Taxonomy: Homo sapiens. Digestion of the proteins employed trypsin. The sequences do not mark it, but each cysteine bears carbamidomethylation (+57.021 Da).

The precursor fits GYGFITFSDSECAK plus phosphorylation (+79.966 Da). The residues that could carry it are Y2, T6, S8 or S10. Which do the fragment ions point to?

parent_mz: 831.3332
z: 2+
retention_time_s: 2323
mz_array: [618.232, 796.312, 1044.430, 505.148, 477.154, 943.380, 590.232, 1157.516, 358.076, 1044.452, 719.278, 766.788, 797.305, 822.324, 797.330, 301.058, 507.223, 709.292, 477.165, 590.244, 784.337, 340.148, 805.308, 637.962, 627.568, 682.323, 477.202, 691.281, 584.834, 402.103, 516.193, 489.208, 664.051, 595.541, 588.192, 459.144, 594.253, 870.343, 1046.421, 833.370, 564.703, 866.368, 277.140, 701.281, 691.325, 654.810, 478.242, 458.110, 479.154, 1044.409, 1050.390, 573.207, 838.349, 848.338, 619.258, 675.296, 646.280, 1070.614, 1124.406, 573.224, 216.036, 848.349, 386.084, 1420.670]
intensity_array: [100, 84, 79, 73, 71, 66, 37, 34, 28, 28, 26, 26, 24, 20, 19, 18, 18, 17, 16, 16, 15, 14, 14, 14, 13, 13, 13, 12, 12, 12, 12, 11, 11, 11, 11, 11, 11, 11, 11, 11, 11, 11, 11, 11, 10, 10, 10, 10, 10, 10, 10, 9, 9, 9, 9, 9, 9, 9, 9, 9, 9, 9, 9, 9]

The modification lies on Y2, hence GY[Phospho]GFITFSDSECAK. With the modification on Y2 there is a fit to b4 at 505.148, b5 at 618.232 and y9 at 1044.430; with it on T6 there is not. On the basis of b5 at 618.232, y7 at 796.312 and y9 at 1044.430, the site that fits is Y2, not S8. A fit to b5 at 618.232, y7 at 796.312 and y9 at 1044.430 is obtained with Y2 and not with S10.

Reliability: 98%
Peak labels:
y4: 507.223
y5: 594.253
y7: 796.312
y8: 943.380
y9: 1044.430
y10: 1157.516
b2: 301.058
b3: 358.076
b4: 505.148
b5: 618.232
b6: 719.278
y4-18: 489.208
b7-18: 848.338
b9-18: 1050.390
a4: 477.154
a5: 590.232
a6: 691.281
prec-18^2: 822.324